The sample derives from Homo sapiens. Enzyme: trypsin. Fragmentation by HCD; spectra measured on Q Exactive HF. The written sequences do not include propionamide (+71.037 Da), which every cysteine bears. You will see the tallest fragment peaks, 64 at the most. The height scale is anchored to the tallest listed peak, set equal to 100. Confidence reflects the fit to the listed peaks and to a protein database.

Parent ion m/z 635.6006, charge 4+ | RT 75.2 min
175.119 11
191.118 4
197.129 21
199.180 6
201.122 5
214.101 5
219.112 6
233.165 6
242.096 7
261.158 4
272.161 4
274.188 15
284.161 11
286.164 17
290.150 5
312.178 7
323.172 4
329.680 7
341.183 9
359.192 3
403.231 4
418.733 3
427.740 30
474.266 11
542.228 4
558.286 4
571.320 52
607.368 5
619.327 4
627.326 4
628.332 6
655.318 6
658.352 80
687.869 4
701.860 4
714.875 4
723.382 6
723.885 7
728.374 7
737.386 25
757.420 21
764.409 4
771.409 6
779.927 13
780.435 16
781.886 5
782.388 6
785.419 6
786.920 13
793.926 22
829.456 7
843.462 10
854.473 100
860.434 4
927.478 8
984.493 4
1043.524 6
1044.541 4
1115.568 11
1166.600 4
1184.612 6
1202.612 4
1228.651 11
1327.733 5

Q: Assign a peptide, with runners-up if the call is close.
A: IGTSPVKEDKEAFAIVPVSPAEVR
Est. probability: 99%

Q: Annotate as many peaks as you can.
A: y1 (175.119) | internal AF-CO (191.118) | internal PV (197.129) | internal AF (219.112) | b3 (272.161) | y2 (274.188) | internal SPV (284.161) | y5(2+) (286.164) | internal AFA (290.150) | y6(2+) (329.680) | b4-H2O (341.183) | b4 (359.192) | y3 (403.231) | y8-H2O(2+) (418.733) | y8(2+) (427.740) | y4 (474.266) | y5 (571.320) | b12-H2O(2+) (619.327) | b12(2+) (628.332) | y6 (658.352) | b13(2+) (701.860) | b14-H2O(2+) (728.374) | b14(2+) (737.386) | y7 (757.420) | b15-NH3(2+) (785.419) | b15(2+) (793.926) | b16(2+) (843.462) | y8 (854.473) | b9 (927.478) | b11-H2O (1166.600) | b11 (1184.612)